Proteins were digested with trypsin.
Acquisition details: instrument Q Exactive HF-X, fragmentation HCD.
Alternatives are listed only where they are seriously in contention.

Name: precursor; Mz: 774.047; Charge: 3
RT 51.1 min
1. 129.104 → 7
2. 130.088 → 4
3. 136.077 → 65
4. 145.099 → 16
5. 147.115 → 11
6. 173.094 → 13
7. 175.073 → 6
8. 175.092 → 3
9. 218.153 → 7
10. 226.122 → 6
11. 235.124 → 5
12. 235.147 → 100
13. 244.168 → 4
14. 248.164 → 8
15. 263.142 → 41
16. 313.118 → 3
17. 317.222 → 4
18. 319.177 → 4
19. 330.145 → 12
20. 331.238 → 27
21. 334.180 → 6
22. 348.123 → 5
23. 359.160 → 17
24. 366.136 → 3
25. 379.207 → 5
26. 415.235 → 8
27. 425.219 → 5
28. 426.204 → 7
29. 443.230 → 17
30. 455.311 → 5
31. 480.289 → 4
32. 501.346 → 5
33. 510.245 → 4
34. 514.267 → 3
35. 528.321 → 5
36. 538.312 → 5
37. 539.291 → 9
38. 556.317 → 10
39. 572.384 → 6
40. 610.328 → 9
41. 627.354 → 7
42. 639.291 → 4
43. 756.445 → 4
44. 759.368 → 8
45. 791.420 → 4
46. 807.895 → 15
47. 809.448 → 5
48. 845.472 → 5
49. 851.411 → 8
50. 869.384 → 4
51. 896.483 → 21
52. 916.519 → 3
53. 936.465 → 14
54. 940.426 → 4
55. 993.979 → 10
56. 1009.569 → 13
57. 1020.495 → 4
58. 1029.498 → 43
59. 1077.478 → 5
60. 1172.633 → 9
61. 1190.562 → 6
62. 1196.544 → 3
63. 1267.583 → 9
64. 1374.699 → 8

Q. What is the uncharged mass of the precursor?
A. (m/z − 1.00728) × 3 = 2319.119 Da.

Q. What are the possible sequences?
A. YVADGISPHLAQQATEEMMTK (0.99)

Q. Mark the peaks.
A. 129.104 y1-18, 130.088 y1-17, 136.077 immonium Y, 145.099 int(AT-28), 147.115 y1, 173.094 int(AT), 235.124 int(PH), 235.147 a2, 248.164 y2, 263.142 b2, 334.180 b3, 379.207 y3, 510.245 y4, 639.291 y5, 759.368 y13^2, 807.895 y14^2, 851.411 y15^2, 869.384 y7, 936.465 y17^2, 940.426 y8, 993.979 y18^2, 1020.495 y19-18^2, 1029.498 y19^2, 1196.544 y10, 1267.583 y11

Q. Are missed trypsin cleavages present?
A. None present.